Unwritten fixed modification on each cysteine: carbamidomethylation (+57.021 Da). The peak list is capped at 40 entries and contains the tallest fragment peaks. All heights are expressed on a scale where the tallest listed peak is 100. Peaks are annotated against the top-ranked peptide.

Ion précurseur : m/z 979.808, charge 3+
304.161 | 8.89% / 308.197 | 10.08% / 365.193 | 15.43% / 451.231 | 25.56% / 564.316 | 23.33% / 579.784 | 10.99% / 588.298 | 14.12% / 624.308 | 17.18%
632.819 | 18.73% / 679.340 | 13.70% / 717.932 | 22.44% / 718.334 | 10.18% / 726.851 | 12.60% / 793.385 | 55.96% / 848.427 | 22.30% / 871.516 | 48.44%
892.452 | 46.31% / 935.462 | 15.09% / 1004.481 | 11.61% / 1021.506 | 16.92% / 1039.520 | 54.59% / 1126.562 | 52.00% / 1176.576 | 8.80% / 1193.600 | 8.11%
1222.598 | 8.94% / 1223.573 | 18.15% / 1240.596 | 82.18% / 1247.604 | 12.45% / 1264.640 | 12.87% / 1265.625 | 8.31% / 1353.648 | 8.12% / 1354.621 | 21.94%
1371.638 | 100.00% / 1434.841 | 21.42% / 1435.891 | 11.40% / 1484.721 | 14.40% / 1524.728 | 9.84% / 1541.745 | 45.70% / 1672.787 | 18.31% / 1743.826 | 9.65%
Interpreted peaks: y2 304.161; y3 451.231; y4 564.316; y5 679.340; y6 793.385; y7 892.452; y8 1039.520; y9 1126.562; y10 1240.596; y11 1371.638; y12 1484.721; y13 1541.745; y14 1672.787; y15 1743.826; b11 1193.600; b12 1264.640; b12(2+) 632.819; b14(2+) 726.851; y8-H2O 1021.506; y10-H2O 1222.598; y10-NH3 1223.573; y11-NH3 1354.621; y13-NH3 1524.728; b11-NH3 1176.576; b11-H2O(2+) 588.298; b12-NH3 1247.604; b12-NH3(2+) 624.308; b14-NH3(2+) 718.334
Peptide: [Carbamyl]-QVHPDTGISSKAMGIMNSFVNDIFER via the M+1 peak, 90%
Formula: C126H198N36O41S2; Cleavages seen: 14 of 25; Precursor neutral mass: 2936.402 Da (M+1 peak)

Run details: The sample was prepared from Homo sapiens. Recorded for this sample: material: lung tissue; clinical group: lung adenocarcinoma tumor; method: nanoLC-MS/MS, Q Exactive Plus, data-dependent, label-free. Proteolytic enzyme: trypsin. Fragmentation method: HCD.